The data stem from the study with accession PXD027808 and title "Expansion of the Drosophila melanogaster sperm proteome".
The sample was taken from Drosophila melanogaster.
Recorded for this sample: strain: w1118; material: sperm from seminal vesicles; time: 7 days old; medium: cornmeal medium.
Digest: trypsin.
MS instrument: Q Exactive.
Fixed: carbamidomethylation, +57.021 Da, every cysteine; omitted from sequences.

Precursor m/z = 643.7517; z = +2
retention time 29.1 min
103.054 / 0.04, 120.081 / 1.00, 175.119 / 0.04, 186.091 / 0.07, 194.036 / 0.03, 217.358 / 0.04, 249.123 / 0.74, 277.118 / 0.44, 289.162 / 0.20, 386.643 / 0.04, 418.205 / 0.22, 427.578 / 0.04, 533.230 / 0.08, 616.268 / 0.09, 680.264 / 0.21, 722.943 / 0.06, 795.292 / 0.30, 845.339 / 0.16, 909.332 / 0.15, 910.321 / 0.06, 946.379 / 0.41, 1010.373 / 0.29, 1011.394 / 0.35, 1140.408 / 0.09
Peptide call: FETNDM(+15.99)DENR, very high
PTMs: oxidation on M6; Calculated monoisotopic mass: 1285.4881 Da; Precursor error: +0.6 ppm; Intensity explained: 84%; Cleavages seen: 8 of 9; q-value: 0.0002; Protein match: Male fertility factor kl5 (kl-5, Q5LJN5); Taxon: Drosophila melanogaster; Precursor neutral mass: 1285.489 Da
Peak annotations:
103.054 / 0.04 n/a, 120.081 / 1.00 imm(F), 175.119 / 0.04 y1, 186.091 / 0.07 n/a, 194.036 / 0.03 n/a, 217.358 / 0.04 n/a, 249.123 / 0.74 a2, 277.118 / 0.44 b2, 289.162 / 0.20 y2, 386.643 / 0.04 n/a, 418.205 / 0.22 y3, 427.578 / 0.04 n/a, 533.230 / 0.08 y4, 616.268 / 0.09 y5-CH4SO, 680.264 / 0.21 y5, 722.943 / 0.06 n/a, 795.292 / 0.30 y6, 845.339 / 0.16 y7-CH4SO, 909.332 / 0.15 y7, 910.321 / 0.06 n/a, 946.379 / 0.41 y8-CH4SO, 1010.373 / 0.29 y8, 1011.394 / 0.35 n/a, 1140.408 / 0.09 n/a